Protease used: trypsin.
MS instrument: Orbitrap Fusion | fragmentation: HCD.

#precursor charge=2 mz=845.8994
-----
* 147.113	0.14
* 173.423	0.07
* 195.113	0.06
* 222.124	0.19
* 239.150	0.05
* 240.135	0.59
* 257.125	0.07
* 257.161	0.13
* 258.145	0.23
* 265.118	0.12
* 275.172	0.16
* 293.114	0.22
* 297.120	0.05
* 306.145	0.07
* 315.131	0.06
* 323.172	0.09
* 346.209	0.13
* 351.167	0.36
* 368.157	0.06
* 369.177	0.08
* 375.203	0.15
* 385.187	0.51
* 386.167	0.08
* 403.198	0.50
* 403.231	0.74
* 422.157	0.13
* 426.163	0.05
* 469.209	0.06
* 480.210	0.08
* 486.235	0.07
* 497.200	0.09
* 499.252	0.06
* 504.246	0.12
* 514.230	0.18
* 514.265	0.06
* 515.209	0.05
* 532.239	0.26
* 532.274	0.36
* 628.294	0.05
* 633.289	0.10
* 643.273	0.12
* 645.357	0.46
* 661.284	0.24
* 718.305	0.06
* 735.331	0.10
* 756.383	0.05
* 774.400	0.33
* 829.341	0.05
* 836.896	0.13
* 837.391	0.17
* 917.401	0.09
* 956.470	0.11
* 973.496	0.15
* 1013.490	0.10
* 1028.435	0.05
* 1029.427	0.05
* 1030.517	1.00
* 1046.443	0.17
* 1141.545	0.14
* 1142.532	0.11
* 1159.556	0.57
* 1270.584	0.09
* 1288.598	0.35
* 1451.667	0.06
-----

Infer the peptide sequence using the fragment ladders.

Precursor (2+) at m/z 845.8994: neutral mass 1689.784 Da.

y series read C-terminus first; origin at water plus a proton (19.018):
y1 147.113: +128.095 = K
y2 275.172: +128.059 = Q
y3 346.209: +71.037 = A
y4 403.231: +57.022 = G
y5 532.274: +129.043 = E
y6 645.357: +113.083 = L/I
y7 774.400: +129.043 = E
y9 973.496: +199.096 = a gap that may be A + Q (this step gives no order)
y10 1030.517: +57.021 = G
y11 1159.556: +129.039 = E
y12 1288.598: +129.042 = E
y13 1451.667: +163.069 = Y
From the last y ion to the intact peptide (MH+): 239.12 = residues left unassigned

Series: b; read from: N-terminus; start: a proton (1.007):
b? 240.135: +239.128 = residues left unassigned
b? 403.198: +163.063 = Y
b? 532.239: +129.041 = E
b? 661.284: +129.045 = E
b? 718.305: +57.021 = G
b? 917.401: +199.096 = a gap that may be A + Q (this step gives no order)
b? 1046.443: +129.042 = E

That gives [gap 239.128]YEEG[gap 199.096]ELEGAQK; these steps do not settle the rest. L is written for L/I.

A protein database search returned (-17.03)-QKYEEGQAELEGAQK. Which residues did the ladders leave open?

Gap 239.128 -> (-17.03)-QK (239.127)
Gap 199.096 -> QA (199.096)
Whole peptide: calculated 1689.785 Da, measured 1689.784.

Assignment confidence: confident, 99%
Assigned peaks:
| m/z | ion |
|---|---|
| 147.113 | y1 |
| 275.172 | y2 |
| 346.209 | y3 |
| 403.231 | y4 |
| 532.274 | y5 |
| 645.357 | y6 |
| 774.400 | y7 |
| 973.496 | y9 |
| 1030.517 | y10 |
| 1159.556 | y11 |
| 1288.598 | y12 |
| 1451.667 | y13 |
| 240.135 | b2 |
| 403.198 | b3 |
| 532.239 | b4 |
| 661.284 | b5 |
| 718.305 | b6 |
| 917.401 | b8 |
| 1046.443 | b9 |
| 257.161 | y2-H2O |
| 258.145 | y2-NH3 |
| 514.265 | y5-H2O |
| 756.383 | y7-H2O |
| 956.470 | y9-NH3 |
| 1013.490 | y10-NH3 |
| 1141.545 | y11-H2O |
| 1142.532 | y11-NH3 |
| 1270.584 | y12-H2O |
| 222.124 | b2-H2O |
| 385.187 | b3-H2O |
| 386.167 | b3-NH3 |
| 514.230 | b4-H2O |
| 515.209 | b4-NH3 |
| 643.273 | b5-H2O |
| 829.341 | b7-NH3 |
| 1028.435 | b9-H2O |
| 375.203 | a3 |
| 504.246 | a4 |
| 633.289 | a5 |
| 836.896 | precursor-H2O(2+) |
| 837.391 | precursor-NH3(2+) |
| 257.125 | internal-GQA |
| 265.118 | internal-YE-CO |
| 293.114 | internal-YE |
| 297.120 | internal-EGQ-H2O |
| 315.131 | internal-EGQ |
| 422.157 | internal-YEE |